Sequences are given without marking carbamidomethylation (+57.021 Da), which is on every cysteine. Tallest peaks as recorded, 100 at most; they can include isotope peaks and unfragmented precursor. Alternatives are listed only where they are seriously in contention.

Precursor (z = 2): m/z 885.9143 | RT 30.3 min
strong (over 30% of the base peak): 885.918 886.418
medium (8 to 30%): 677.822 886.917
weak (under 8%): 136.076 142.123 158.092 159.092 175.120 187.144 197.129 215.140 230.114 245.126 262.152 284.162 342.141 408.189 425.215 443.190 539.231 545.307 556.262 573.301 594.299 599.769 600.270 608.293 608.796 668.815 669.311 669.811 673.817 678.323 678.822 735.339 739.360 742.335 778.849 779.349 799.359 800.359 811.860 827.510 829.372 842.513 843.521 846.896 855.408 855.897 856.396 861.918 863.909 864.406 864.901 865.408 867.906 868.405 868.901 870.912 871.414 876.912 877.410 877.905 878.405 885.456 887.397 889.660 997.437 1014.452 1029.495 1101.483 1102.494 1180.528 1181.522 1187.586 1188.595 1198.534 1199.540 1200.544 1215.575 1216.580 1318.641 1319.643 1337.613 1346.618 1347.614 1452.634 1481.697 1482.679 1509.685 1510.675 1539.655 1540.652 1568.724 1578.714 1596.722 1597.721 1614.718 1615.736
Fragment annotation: 885.918 precursor^2, 886.418 precursor^2 M+1, 886.917 precursor^2 M+2, 677.822 y11^2, 1198.534 y10, 876.912 precursor-H2O^2, 877.410 precursor-H2O^2 M+1, 678.323 y11^2 M+1, 1199.540 y10 M+1, 573.301 b5, 877.905 precursor-H2O^2 M+2, 175.120 y1, 1215.575 b11, 1346.618 b12, 669.311 y11-NH3^2, 408.189 y3-NH3, 1029.495 b10, 245.126 y2-NH3, 799.359 y6, 1347.614 b12 M+1, 556.262 y4, 678.822 y11^2 M+2, 1539.655 y13-NH3, 159.092 imm(W), 1596.722 b14, 1101.483 y9, 599.769 y10^2, 545.307 a5, 136.076 imm(Y), 187.144 a2, 425.215 y3, 1187.586 a11, 1200.544 y10 M+2, 1568.724 a14, 1181.522 y10-NH3, 1597.721 b14 M+1, 1509.685 b13, 539.231 y4-NH3, 778.849 y13^2, 668.815 y11-H2O^2, 1540.652 y13-NH3 M+1, 673.817 b12^2, 742.335 y5, 215.140 b2, 1337.613 y11-NH3, 1452.634 y12-NH3, 1216.580 b11 M+1, 158.092 y1-NH3, 262.152 y2, 878.405 precursor-H2O^2 M+3, 600.270 y10^2 M+1, 1014.452 y8, 608.293 b11^2, 1102.494 y9 M+1, 1481.697 a13, 1578.714 b14-H2O, 669.811 y11-NH3^2 M+1, 1180.528 y10-H2O, 1188.595 a11 M+1, 284.162 b3-H2O, 829.372 y14^2, 197.129 b2-H2O, 608.796 b11^2 M+1, 800.359 y6 M+1, 735.339 y12^2, 779.349 y13^2 M+1
Interpretation: LTSDRPSQSGWMYSR
Match probability: 99%
Modified residues: none; Elemental formula: C75H115N23O25S; Source protein: L-type lectin-like domain-containing protein (FUG_LOCUS122116, A0A4U9F543); Position in protein: 439-453; Stretches of unproven order: Q8-S9

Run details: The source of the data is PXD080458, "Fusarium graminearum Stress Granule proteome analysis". The sample is from Fusarium graminearum. Experimental condition: extract: stress granule-enriched fraction. Digestion was done with trypsin. The peptides were measured on Q Exactive.